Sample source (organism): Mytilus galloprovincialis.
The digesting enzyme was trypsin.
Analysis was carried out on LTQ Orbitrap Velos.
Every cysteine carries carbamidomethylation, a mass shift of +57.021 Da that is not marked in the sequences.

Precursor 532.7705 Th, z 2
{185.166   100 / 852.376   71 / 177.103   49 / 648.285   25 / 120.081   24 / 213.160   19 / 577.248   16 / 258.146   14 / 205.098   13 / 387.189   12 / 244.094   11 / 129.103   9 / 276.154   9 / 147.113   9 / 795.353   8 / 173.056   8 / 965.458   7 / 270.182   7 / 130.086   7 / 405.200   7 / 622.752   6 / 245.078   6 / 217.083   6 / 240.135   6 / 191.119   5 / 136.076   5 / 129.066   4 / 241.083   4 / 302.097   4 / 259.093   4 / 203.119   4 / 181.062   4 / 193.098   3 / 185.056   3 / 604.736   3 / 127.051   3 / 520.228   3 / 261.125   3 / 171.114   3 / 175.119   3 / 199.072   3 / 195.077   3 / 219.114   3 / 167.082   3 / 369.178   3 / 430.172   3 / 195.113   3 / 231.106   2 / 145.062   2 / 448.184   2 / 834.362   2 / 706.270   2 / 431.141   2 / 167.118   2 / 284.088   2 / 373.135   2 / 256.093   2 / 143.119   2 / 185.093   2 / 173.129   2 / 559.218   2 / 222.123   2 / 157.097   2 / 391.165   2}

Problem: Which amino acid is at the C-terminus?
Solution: Lysine, K.

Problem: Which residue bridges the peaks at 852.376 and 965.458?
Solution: The residue matching the gap of 113.082 is leucine or isoleucine (L/I), residue mass 113.084.

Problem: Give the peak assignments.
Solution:
- a2, 185.166
- y8, 852.376
- internal-GF-CO, 177.103
- y6, 648.285
- immonium F, 120.081
- b2, 213.160
- y5, 577.248
- y2-H2O, 258.146
- internal-GF, 205.098
- y3-H2O, 387.189
- internal-AGD, 244.094
- y1-H2O, 129.103
- y2, 276.154
- y1, 147.113
- y7, 795.353
- internal-GD, 173.056
- y9, 965.458
- b3, 270.182
- y1-NH3, 130.086
- y3, 405.200
- internal-DE, 245.078
- internal-DE-CO, 217.083
- internal-FA-CO, 191.119
- internal-AG, 129.066
- internal-EE-H2O, 241.083
- internal-GDE, 302.097
- internal-EE, 259.093
- y4, 520.228
- internal-IG, 171.114
- internal-FA, 219.114
- internal-GD-CO, 145.062
- y8-H2O, 834.362
- internal-GDEE, 431.141
- internal-GDE-H2O, 284.088
- internal-AGDE, 373.135
- internal-IG-CO, 143.119
- internal-FAGD, 391.165

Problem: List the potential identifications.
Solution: VIGFAGDEEK (prob. 99%)

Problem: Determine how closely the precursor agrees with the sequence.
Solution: Calculation gives m/z 532.7666, hence an error of +7.4 ppm.

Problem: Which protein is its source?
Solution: Prostaglandin reductase 1 (MGAL_10B049295, A0A8B6GK88), residues 168 to 177.

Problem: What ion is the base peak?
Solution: That peak, m/z 185.166, is a2: the first 2 residues (VI), charge 1+, minus CO.